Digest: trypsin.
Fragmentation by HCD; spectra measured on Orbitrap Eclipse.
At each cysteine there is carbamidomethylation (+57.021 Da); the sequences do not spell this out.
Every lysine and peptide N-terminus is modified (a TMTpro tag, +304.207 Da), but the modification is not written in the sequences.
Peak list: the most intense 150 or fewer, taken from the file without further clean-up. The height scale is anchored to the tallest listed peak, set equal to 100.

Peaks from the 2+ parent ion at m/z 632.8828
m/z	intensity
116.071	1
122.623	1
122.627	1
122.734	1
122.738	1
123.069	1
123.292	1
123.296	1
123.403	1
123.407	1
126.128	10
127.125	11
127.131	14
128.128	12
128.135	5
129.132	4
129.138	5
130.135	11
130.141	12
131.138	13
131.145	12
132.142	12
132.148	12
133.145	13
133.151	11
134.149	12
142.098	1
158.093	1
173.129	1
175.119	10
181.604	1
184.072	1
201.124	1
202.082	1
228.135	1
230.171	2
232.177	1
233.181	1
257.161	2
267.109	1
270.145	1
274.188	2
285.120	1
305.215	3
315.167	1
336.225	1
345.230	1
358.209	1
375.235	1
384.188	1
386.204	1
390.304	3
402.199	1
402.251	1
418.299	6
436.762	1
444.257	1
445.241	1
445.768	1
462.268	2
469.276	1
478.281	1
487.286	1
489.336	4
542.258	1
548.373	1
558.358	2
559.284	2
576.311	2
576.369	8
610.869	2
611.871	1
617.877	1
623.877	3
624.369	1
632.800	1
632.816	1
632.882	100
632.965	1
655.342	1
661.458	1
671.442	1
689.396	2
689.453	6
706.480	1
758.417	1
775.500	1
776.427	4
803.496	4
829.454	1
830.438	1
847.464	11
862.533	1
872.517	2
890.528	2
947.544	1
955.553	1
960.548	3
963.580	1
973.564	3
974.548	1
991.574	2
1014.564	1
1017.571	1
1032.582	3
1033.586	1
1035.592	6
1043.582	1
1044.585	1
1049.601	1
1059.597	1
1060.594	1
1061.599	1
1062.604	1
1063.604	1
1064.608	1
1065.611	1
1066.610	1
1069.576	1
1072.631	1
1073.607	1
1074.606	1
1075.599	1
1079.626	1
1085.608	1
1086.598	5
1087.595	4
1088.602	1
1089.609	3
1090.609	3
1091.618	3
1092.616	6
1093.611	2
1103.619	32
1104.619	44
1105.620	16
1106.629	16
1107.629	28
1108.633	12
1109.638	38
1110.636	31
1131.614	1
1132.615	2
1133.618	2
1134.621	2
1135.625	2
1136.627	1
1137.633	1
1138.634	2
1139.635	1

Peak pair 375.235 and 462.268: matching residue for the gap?
The residue matching the gap of 87.033 is serine (S), residue mass 87.032.

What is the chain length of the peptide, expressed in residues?
9 residues.

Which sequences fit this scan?
LASINSTVR
Reliability: 0.99

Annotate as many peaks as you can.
[(126.128, "reporter ion"), (127.125, "reporter ion"), (127.131, "reporter ion"), (128.128, "reporter ion"), (128.135, "reporter ion"), (129.132, "reporter ion"), (129.138, "reporter ion"), (130.135, "reporter ion"), (130.141, "reporter ion"), (131.138, "reporter ion"), (131.145, "reporter ion"), (132.142, "reporter ion"), (132.148, "reporter ion"), (133.145, "reporter ion"), (133.151, "reporter ion"), (134.149, "reporter ion"), (158.093, "y1-NH3"), (175.119, "y1"), (257.161, "y2-NH3"), (274.188, "y2"), (305.215, "intact tag"), (315.167, "int. SIN"), (358.209, "y3-NH3"), (375.235, "y3"), (386.204, "int. ASIN"), (390.304, "a1"), (402.199, "int. SINS"), (418.299, "b1"), (444.257, "y4-H2O"), (445.241, "y4-NH3"), (462.268, "y4"), (489.336, "b2"), (548.373, "a3"), (558.358, "b3-H2O"), (559.284, "y5-NH3"), (576.311, "y5"), (576.369, "b3"), (623.877, "precursor-H2O²⁺"), (624.369, "precursor-NH3²⁺"), (632.882, "precursor²⁺"), (661.458, "a4"), (671.442, "b4-H2O"), (689.396, "y6"), (689.453, "b4"), (758.417, "y7-H2O"), (775.500, "a5"), (776.427, "y7"), (803.496, "b5"), (829.454, "y8-H2O"), (830.438, "y8-NH3"), (847.464, "y8"), (862.533, "a6"), (872.517, "b6-H2O"), (890.528, "b6"), (963.580, "a7"), (973.564, "b7-H2O"), (974.548, "b7-NH3"), (991.574, "b7"), (1072.631, "b8-H2O")]